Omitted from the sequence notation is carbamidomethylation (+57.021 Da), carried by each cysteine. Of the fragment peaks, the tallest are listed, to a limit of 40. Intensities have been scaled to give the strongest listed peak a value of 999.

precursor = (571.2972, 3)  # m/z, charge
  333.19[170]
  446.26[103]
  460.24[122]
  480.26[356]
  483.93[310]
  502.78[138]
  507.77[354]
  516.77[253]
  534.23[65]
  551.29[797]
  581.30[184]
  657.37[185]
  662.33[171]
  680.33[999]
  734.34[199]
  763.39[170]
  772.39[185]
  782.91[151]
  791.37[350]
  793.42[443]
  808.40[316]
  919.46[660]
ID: FDDRVTGKLEAFASR
Confidence: confident
Close rivals: none in contention
Chemical formula: C75H118N22O24
Calculated mass: 1710.8689 Da
Error: +0.5 ppm
Intensity explained: 84%
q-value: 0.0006
Measured neutral mass: 1710.870 Da
Fragment ions: 333.19 (y3), 460.24 (b8^2+), 480.26 (y4), 483.93 (y13^3+), 507.77 (b9-H2O^2+), 516.77 (b9^2+), 534.23 (b4), 551.29 (y5), 581.30 (b10^2+), 662.33 (y6-H2O), 680.33 (y6), 734.34 (b6), 782.91 (y14^2+), 791.37 (b7), 793.42 (y7), 919.46 (b8)

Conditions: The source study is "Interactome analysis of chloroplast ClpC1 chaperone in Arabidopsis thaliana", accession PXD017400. The sample analysed here came from Arabidopsis thaliana. Experimental condition: material: rosette leaf, StrepTactin affinity eluate. For digestion, trypsin was used. Spectra were acquired on Q Exactive.